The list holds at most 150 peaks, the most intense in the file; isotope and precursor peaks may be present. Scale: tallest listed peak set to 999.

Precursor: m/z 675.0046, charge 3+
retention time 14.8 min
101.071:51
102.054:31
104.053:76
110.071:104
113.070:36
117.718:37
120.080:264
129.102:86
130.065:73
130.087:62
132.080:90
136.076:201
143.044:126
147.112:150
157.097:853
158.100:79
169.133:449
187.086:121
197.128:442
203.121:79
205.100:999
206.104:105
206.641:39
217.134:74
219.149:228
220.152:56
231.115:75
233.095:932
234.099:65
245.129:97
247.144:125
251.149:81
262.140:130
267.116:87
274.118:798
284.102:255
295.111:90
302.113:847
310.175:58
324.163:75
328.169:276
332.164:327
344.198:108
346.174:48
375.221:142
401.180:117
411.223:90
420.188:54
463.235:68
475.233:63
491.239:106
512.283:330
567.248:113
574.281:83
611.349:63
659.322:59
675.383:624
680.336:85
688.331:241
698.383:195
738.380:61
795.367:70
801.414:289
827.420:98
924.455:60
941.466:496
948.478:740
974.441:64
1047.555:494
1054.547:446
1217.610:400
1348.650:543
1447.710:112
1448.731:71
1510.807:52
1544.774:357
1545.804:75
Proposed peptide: TMVFPVMYLNESVHIDK [99%]
Modifications: none; Molecular formula: C92H143N21O26S2; Monoisotopic mass: 2021.9955 Da; Cleavages seen: 15 of 16; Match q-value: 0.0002; Neutral mass: 2021.992 Da; Order taken from the database: T1-M2
Peak labels:
102.054 → immonium E
104.053 → immonium M
110.071 → immonium H
120.080 → immonium F
129.102 → y1-H2O
130.087 → y1-NH3
136.076 → immonium Y
147.112 → y1
169.133 → int(PV-CO)
197.128 → int(PV)
203.121 → int(MV-CO)
205.100 → a2
206.104 → a2 13C
217.134 → int(FP-CO)
219.149 → int(VF-CO)
220.152 → int(VF-CO) 13C
231.115 → int(MV)
233.095 → b2
234.099 → b2 13C
245.129 → int(FP)
247.144 → int(VF)
251.149 → int(HI)
262.140 → y2
267.116 → int(MY-CO)
295.111 → int(MY)
324.163 → int(SVH)
328.169 → int(PVM)
332.164 → b3
344.198 → int(VFP)
375.221 → y3
475.233 → int(MVFP)
512.283 → y4
611.349 → y5
698.383 → y6
827.420 → y7
941.466 → y8
1054.547 → y9
1217.610 → y10
1348.650 → y11
1447.710 → y12
1544.774 → y13

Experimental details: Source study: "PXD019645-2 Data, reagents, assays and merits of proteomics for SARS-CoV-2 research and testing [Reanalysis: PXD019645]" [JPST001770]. Enzyme: trypsin. Spectra from Orbitrap Fusion Lumos.